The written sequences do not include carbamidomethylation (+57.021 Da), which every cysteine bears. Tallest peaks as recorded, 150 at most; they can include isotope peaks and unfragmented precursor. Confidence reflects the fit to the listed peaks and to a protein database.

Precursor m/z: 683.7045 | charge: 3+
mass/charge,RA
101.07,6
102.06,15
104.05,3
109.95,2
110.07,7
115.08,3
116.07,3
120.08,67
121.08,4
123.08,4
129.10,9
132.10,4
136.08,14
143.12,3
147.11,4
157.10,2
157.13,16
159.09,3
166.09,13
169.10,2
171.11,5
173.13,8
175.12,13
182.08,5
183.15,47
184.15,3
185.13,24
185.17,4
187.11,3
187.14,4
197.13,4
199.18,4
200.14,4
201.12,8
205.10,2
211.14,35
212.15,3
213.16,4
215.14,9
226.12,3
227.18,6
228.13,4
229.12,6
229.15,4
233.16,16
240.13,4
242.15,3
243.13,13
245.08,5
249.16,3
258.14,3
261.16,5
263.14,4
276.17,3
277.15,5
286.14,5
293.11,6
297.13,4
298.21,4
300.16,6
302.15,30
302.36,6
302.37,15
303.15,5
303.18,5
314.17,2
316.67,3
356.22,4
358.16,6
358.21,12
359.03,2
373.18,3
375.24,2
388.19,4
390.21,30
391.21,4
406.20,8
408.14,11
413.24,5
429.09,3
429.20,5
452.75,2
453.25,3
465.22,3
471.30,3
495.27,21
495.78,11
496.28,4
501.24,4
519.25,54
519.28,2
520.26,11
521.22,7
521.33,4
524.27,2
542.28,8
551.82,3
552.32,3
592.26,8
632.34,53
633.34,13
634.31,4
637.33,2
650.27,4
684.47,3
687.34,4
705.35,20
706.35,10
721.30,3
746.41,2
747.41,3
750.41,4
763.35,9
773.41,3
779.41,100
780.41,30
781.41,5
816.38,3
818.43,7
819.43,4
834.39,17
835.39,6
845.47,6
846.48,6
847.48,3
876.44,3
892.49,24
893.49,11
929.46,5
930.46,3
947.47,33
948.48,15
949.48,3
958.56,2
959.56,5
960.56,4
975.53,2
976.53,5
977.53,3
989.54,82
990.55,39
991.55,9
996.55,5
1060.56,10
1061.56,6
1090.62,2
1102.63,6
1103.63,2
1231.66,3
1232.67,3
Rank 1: LALDEYLELPLFIESQR
P(correct): 0.99
Modified residues: none | Elemental formula: C95H149N21O29 | Calculated monoisotopic mass: 2048.0830 Da | Error: +4.2 ppm | Explained intensity: 75% | Bond coverage: 15 of 16 | Order taken from the database: L1-A2
Interpreted peaks: imm. Q 101.07 | imm. E 102.06 | imm. F 120.08 | imm. F M+1 121.08 | imm. Y 136.08 | a2 157.13 | y1 175.12 | LP-CO internal 183.15 | LP-CO internal M+1 184.15 | b2 185.13 | LD-CO internal 201.12 | LP internal 211.14 | LP internal M+1 212.15 | LE-CO internal 215.14 | LD internal 229.12 | LF-CO internal 233.16 | LE internal 243.13 | DE internal 245.08 | YL-CO internal 249.16 | LF internal 261.16 | YL internal 277.15 | EY internal 293.11 | b3 298.21 | ALD internal 300.16 | y2 303.18 | y5^2+ 316.67 | LEL internal 356.22 | LDE internal 358.16 | PLF internal 358.21 | y3-NH3 373.18 | EYL-H2O internal 388.19 | y3 390.21 | y3 M+1 391.21 | EYL internal 406.20 | DEY internal 408.14 | b4 413.24 | ALDE internal 429.20 | LPLF internal 471.30 | y8^2+ 495.27 | y8^2+ M+1 495.78 | y8^2+ M+2 496.28 | y4-H2O 501.24 | y4 519.25 | YLEL internal 519.28 | y4 M+1 520.26 | LDEY internal 521.22 | b5-H2O 524.27 | b5 542.28 | y9^2+ 551.82 | y9^2+ M+1 552.32 | y5 632.34 | y5 M+1 633.34 | b6-H2O 687.34 | b6 705.35 | b6 M+1 706.35 | y6 779.41 | y6 M+1 780.41 | y6 M+2 781.41 | b7 818.43 | b7 M+1 819.43 | y7 892.49 | y7 M+1 893.49 | b8-H2O 929.46 | b8-H2O M+1 930.46 | b8 947.47 | b8 M+1 948.48 | b8 M+2 949.48 | y8 989.54 | y8 M+1 990.55 | y8 M+2 991.55 | b9 1060.56 | b9 M+1 1061.56 | y9 1102.63 | y9 M+1 1103.63 | y10 1231.66 | y10 M+1 1232.67

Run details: The sample derives from Legionella pneumophila. Proteolysis was carried out with trypsin. Spectra were acquired by HCD fragmentation; the instrument was Q Exactive.